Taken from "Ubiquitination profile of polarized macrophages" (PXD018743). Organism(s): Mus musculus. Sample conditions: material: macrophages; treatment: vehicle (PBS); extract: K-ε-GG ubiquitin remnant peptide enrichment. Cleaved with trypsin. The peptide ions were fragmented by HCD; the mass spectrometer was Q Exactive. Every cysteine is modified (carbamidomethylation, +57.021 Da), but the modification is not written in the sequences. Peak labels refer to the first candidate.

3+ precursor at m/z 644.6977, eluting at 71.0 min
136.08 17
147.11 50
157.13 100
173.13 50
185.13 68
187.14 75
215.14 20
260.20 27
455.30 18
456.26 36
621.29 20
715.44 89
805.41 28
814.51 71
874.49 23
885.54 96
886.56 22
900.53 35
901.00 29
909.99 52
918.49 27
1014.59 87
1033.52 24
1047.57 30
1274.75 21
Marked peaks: y(1) at 147.11, a(2) at 157.13, b(2) at 185.13, y(2) at 260.20, int K(gg)VI at 455.30, int VNK(gg) at 456.26, y(5) at 715.44, b(7) at 805.41, y(6) at 814.51, y(14) 2+ at 874.49, y(7) at 885.54, y(15)-H2O 2+ at 901.00, y(15) 2+ at 909.99, b(8) at 918.49, y(8) at 1014.59, y(10) at 1274.75
Call: IATEKDFLEAVNK(gg)VIK (99%)
Mods: a diglycine remnant of ubiquitin on K13
Formula: C87H146N22O27
Explained intensity: 74%
Bonds covered: 10 of 15
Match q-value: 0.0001
Source protein: 26S proteasome regulatory subunit 7 (Psmc2, P46471)
Location: 403-418
Species: Mus musculus
Residues the ladder does not order: T3-D6, N12-V14